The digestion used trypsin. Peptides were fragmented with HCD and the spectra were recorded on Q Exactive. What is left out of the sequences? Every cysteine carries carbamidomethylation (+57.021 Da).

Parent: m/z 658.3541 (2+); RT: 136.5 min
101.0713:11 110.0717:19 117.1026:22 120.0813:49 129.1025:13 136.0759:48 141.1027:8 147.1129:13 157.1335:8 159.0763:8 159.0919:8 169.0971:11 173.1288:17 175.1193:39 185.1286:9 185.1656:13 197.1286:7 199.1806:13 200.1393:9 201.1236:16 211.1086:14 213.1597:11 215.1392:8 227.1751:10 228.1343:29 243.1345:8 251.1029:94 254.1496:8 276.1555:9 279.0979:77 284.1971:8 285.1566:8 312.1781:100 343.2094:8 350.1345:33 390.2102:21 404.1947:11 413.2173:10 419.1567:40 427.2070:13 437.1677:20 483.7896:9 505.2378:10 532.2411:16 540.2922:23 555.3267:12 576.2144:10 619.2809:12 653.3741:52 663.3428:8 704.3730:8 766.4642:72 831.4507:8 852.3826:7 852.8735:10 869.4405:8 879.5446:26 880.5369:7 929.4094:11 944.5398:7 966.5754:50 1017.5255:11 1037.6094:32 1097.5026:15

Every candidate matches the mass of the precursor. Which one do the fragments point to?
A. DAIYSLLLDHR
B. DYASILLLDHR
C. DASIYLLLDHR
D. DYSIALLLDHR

Option B: DYASILLLDHR.

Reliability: 0.99
Peak identities: 312.1781 (y2); 251.1029 (a2); 279.0979 (b2); 766.4642 (y6); 653.3741 (y5); 966.5754 (y8); 136.0759 (imm. Y); 419.1567 (b4-H2O); 175.1193 (y1); 350.1345 (b3); 1037.6094 (y9); 879.5446 (y7); 540.2922 (y4); 437.1677 (b4); 110.0717 (imm. H); 173.1288 (internal SI-CO); 532.2411 (b5-H2O); 201.1236 (internal SI); 199.1806 (internal IL-CO); 427.2070 (y3); 227.1751 (internal IL); 483.7896 (y8²⁺); 159.0763 (internal AS); 663.3428 (b6)